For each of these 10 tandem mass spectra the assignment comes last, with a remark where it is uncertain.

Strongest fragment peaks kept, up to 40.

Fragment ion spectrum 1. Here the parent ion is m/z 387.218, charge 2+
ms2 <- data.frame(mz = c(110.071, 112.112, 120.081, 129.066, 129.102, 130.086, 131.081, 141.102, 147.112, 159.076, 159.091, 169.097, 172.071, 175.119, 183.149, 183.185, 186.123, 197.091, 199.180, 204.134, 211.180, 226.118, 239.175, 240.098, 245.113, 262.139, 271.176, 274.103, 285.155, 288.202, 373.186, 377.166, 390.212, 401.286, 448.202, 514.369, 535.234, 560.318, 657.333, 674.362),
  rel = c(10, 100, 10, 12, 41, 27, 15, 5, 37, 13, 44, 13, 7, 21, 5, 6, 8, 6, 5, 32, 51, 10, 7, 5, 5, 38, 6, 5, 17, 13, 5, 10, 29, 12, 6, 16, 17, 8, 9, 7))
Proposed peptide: VNGLWGK (secure)
Mods: none
Cleavage: one end was not made by the enzyme
Peaks accounted for: 159.09 imm. W, 129.10 y1-H2O+, 147.11 y1+, 204.13 y2+, 390.21 y3+, 130.09 y1-NH3+, 285.16 internal-NGL, 657.33 y6-NH3+, 186.12 a2+, 560.32 y5+, 674.36 y6+, 197.09 b2-NH3+, 373.19 y3-NH3+

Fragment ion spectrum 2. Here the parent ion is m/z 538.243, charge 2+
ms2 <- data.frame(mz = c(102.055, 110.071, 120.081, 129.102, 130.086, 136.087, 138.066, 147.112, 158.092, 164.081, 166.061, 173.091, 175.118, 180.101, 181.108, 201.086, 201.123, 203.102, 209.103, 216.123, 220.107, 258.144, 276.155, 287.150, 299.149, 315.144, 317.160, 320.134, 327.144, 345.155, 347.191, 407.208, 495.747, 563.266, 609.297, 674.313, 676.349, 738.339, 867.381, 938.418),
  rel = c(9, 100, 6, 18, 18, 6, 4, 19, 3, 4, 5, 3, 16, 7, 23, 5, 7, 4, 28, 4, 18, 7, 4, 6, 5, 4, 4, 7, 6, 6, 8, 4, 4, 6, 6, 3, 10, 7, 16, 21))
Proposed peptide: HAEEASFER (secure)
Mods: none
Cleavage: one end was not made by the enzyme
Peaks accounted for: 110.07 imm. H, 209.10 b2+, 181.11 a2+, 938.42 y8+, 175.12 y1+, 867.38 y7+, 102.06 imm. E, 320.13 b3-H2O+, 738.34 y6+, 609.30 y5+, 120.08 imm. F, 201.09 internal-AE, 173.09 internal-AE-CO, 158.09 y1-NH3+

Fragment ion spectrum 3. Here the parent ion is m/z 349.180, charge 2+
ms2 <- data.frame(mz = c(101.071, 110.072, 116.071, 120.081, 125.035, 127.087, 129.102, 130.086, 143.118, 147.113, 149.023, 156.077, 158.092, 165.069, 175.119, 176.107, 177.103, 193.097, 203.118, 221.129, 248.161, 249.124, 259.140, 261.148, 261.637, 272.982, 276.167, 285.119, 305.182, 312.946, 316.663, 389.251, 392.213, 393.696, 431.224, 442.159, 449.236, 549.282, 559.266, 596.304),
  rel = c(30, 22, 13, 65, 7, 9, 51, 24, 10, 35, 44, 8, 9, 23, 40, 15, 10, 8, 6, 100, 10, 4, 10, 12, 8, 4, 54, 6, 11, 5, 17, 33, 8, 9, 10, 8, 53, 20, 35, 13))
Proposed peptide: TFGSGTK (secure)
Mods: none
Protein's organism: Rattus norvegicus
Cleavage: one end was not made by the enzyme
Peaks accounted for: 221.13 a2+, 120.08 imm. F, 449.24 y5+, 129.10 y1-H2O+, 147.11 y1+, 130.09 y1-NH3+, 596.30 y6+, 305.18 y3+, 431.22 y5-H2O+, 248.16 y2+, 392.21 y4+, 249.12 b2+

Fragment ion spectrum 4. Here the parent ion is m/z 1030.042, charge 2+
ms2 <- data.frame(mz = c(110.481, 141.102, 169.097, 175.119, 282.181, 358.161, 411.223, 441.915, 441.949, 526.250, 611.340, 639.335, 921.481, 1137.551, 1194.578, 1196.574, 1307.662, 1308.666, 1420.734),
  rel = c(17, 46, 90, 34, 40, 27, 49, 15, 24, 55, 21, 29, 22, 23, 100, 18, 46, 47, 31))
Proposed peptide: PALEDLLLGSEASLTC(cam)TLR (secure)
Mods: carbamidomethylation on C16
Peaks accounted for: 1194.58 y11+, 169.10 b2+, 526.25 b5+, 411.22 b4+, 1308.67 y12+ isotope, 141.10 a2+, 1307.66 y12+, 282.18 b3+, 175.12 y1+, 1420.73 y13+, 639.34 b6+, 358.16 internal-LED, 1137.55 y10+, 921.48 y8+, 611.34 a6+

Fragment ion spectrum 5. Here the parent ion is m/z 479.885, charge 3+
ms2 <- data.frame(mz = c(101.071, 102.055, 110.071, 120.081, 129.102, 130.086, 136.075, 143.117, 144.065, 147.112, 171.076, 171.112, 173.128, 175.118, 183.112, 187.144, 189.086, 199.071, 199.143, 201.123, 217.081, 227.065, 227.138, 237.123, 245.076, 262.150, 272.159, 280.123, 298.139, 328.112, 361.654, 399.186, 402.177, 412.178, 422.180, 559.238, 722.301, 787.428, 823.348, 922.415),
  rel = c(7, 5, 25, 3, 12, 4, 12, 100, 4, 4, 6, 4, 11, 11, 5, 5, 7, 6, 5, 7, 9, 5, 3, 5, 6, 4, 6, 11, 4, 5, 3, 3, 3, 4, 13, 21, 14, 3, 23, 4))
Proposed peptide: (cam)-LEDTVTYHC(cam)SR (probable)
Mods: carbamidomethylation on the N-terminus and carbamidomethylation on C9
Peaks accounted for: 143.12 a1+, 110.07 imm. H, 823.35 y6+, 559.24 y4+, 722.30 y5+, 422.18 y3+, 136.08 imm. Y, 173.13 internal-TV-CO, 280.12 y4++, 175.12 y1+, 217.08 internal-DT, 189.09 internal-DT-CO, 201.12 internal-TV, 245.08 internal-ED, 199.07 internal-DT-H2O, 272.16 a2+, 102.06 imm. E, 227.07 internal-ED-H2O, 183.11 internal-TV-H2O, 412.18 y6++, 171.11 b1+, 262.15 y2+, 922.42 y7+, 361.65 y5++, 402.18 internal-TYH

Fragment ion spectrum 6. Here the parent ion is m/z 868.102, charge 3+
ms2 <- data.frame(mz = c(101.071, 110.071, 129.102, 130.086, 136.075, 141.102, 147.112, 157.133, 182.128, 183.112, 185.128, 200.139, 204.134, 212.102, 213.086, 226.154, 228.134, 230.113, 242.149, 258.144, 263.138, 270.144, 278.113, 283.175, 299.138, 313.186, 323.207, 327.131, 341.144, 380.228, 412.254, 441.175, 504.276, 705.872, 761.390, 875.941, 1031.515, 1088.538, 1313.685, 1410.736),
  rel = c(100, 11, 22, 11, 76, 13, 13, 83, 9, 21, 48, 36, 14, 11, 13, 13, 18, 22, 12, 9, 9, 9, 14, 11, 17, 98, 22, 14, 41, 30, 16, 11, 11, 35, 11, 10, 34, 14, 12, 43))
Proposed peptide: AIQVYYNPDQPPKPGM(cam)IEGATQK (outside chance); else AIQVYYNPDQPPKPGMIE(cam)GATQK (outside chance); else AIQVYYNPDQPPK(cam)PGMIEGATQK (outside chance)
The site of the modification is ambiguous.
Peaks accounted for under the best match: 101.07 imm. Q, 313.19 b3+, 157.13 a2+, 136.08 imm. Y, 185.13 b2+, 1410.74 y13+, 341.14 internal-PDQ, 200.14 internal-QV-CO, 705.87 y13++, 380.23 internal-PKPG, 230.11 internal-TQ, 129.10 y1-H2O+, 323.21 internal-PPK, 228.13 internal-QV, 299.14 internal-YY-CO, 412.25 b4+, 278.11 internal-YN, 1088.54 y10+, 327.13 internal-YY, 213.09 internal-PD, 147.11 y1+, 226.15 internal-PK, 1313.69 y12+, 242.15 internal-IQ, 441.18 internal-YYN, 212.10 internal-NP, 761.39 y14-NH3++, 504.28 y5+, 130.09 y1-NH3+, 283.18 internal-KPG, 875.94 y16++, 263.14 internal-VY, 258.14 y2-NH3+

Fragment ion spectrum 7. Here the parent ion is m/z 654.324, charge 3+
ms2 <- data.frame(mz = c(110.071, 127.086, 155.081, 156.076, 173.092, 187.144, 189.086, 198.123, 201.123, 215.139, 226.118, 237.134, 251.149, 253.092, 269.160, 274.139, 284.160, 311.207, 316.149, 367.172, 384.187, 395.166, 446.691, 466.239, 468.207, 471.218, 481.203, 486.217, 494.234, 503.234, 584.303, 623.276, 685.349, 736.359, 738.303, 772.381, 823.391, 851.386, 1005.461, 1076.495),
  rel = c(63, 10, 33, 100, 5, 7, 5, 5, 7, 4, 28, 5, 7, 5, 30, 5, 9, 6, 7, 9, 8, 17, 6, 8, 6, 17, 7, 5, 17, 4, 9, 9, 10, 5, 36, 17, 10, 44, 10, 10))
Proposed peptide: AADHVEDLPGALSTLSDLH (secure)
Mods: none
Cleavage: one end was not made by the enzyme
Peaks accounted for: 156.08 y1+, 110.07 imm. H, 851.39 b8+, 738.30 b7+, 155.08 internal-PG, 269.16 y2+, 226.12 internal-PGA, 395.17 b4+, 494.23 b5+, 471.22 y4+, 772.38 y7+, 1076.50 b11+, 685.35 y6+, 1005.46 b10+, 127.09 internal-PG-CO, 823.39 a8+, 367.17 a4+, 623.28 b6+, 584.30 y5+, 466.24 a5+, 384.19 y3+, 251.15 y2-H2O+, 187.14 internal-TL-CO, 481.20 internal-DHVE, 316.15 internal-LSD, 201.12 internal-LS, 253.09 internal-DH, 189.09 internal-ST, 237.13 internal-HV, 215.14 internal-TL, 503.23 b10++

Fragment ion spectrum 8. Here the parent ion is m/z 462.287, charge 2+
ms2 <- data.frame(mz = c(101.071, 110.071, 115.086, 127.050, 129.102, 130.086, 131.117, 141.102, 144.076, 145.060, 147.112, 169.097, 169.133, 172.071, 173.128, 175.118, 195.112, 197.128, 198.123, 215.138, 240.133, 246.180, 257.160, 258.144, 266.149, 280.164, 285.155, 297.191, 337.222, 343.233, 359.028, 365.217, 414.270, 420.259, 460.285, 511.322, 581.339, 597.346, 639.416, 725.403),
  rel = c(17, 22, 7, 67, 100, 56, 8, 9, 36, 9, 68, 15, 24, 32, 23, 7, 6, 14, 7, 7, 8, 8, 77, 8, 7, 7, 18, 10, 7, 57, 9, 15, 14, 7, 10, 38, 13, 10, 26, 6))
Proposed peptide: (cam)-NLKPAPVK (probable)
Mods: carbamidomethylation on the N-terminus
Peaks accounted for: 129.10 y1-H2O+, 257.16 a2+, 147.11 y1+, 343.23 y3+, 130.09 y1-NH3+, 511.32 y5+, 144.08 a1+, 172.07 b1+, 639.42 y6+, 169.13 internal-PV-CO, 285.16 b2+, 169.10 internal-PA, 365.22 internal-PAPV, 414.27 y4+, 197.13 internal-PV, 581.34 b5+, 297.19 internal-KPA, 141.10 internal-PA-CO, 246.18 y2+, 266.15 internal-PAP

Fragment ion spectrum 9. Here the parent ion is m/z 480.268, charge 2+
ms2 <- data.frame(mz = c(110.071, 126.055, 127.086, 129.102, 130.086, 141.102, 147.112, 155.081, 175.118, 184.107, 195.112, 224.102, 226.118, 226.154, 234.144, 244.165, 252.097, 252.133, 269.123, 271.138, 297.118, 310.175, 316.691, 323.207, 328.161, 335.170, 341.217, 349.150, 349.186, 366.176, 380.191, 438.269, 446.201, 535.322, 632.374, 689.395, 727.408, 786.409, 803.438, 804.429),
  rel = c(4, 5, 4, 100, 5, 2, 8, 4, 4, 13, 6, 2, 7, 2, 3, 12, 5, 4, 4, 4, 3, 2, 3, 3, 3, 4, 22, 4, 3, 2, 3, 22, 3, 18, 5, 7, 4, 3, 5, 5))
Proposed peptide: (cam)-VNGPPPPPK (probable)
Mods: carbamidomethylation on the N-terminus
Protein's organism: Rattus norvegicus
Peaks accounted for: 129.10 a1+, 341.22 y3+, 438.27 y4+, 535.32 y5+, 244.17 y2+, 147.11 y1+, 689.40 y7+, 195.11 internal-PP, 632.37 y6+, 803.44 y8+, 130.09 y1-NH3+, 155.08 internal-GP, 252.13 internal-GPP, 271.14 b2+, 127.09 internal-GP-CO, 269.12 internal-NGP, 328.16 b3+, 786.41 y8-NH3+, 316.69 y6++, 349.19 internal-GPPP, 323.21 y3-H2O+, 366.18 internal-NGPP, 226.15 y2-H2O+

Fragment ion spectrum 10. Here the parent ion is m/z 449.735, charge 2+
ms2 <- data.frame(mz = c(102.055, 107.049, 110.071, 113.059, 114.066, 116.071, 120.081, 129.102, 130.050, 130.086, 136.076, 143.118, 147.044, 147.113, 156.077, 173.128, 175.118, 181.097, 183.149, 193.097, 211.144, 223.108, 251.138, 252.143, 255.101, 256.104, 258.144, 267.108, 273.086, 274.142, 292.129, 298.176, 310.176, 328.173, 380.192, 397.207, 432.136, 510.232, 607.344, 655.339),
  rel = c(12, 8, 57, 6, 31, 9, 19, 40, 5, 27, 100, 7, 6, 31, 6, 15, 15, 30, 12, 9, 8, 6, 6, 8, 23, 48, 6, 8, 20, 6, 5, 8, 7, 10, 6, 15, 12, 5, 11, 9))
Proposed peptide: (carb)-SIHELEK (favoured); else YQPISYK (outside chance)
More than one sequence is compatible with the scan.
Peaks accounted for under the best match: 110.07 imm. H, 129.10 y1-H2O+, 147.11 y1+, 130.09 y1-NH3+, 102.06 imm. E, 328.17 y5++, 655.34 y5+, 380.19 internal-IHE, 258.14 y2-H2O+, 510.23 b4+

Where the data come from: organism=Rattus norvegicus. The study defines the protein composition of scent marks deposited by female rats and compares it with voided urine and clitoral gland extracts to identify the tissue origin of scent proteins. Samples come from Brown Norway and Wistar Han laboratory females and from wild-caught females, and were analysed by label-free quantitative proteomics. Enzymatic digestion was performed using trypsin.